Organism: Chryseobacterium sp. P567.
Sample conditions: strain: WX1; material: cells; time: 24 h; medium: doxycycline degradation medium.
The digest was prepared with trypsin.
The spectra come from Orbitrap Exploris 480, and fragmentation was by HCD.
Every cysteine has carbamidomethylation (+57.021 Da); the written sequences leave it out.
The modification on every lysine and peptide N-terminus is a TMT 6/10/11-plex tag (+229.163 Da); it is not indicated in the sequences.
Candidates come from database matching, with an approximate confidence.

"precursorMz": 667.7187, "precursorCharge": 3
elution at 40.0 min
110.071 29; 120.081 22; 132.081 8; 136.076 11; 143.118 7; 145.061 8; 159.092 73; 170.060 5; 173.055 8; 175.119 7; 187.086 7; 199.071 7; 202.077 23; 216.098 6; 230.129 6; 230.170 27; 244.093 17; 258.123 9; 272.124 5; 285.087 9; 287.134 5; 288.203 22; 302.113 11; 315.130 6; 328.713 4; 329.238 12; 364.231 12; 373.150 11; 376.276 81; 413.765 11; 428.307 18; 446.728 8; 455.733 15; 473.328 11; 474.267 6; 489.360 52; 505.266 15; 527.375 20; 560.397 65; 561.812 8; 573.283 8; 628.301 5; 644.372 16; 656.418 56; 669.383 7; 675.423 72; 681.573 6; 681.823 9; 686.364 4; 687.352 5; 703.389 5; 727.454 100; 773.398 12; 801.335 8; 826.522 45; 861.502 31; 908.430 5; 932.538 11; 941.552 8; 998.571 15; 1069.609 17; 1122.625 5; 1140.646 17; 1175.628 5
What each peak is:
  145.061 internal N(deam)G-CO
  159.092 imm W
  173.055 internal N(deam)G
  230.129 internal AW-CO
  230.170 intact tag
  244.093 internal N(deam)GA
  258.123 internal AW
  272.124 internal VN(deam)G
  302.113 internal WD
  315.130 internal N(deam)GAA
  329.238 b1
  373.150 internal AWD
  376.276 y1
  428.307 b2
  489.360 y2
  527.375 b3
  560.397 y3
  656.418 b4
  675.423 y4
  727.454 b5
  826.522 b6
  861.502 y5
  932.538 y6
  941.552 b7
  998.571 b8
  1069.609 b9
  1122.625 b10-H2O
  1140.646 b10
  1175.628 y9
Potential peptides:
#1 VVVEAVN(deam)GAAWDALK: 99%
Chemical formula: C86[13C]8H151N19[15N]2O26
Calculated monoisotopic mass: 2000.1348 Da
Precursor error: -0.3 ppm
Backbone bonds with an ion: 14 of 14
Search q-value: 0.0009
Precursor neutral mass: 2000.134 Da
Stretches of unproven order: none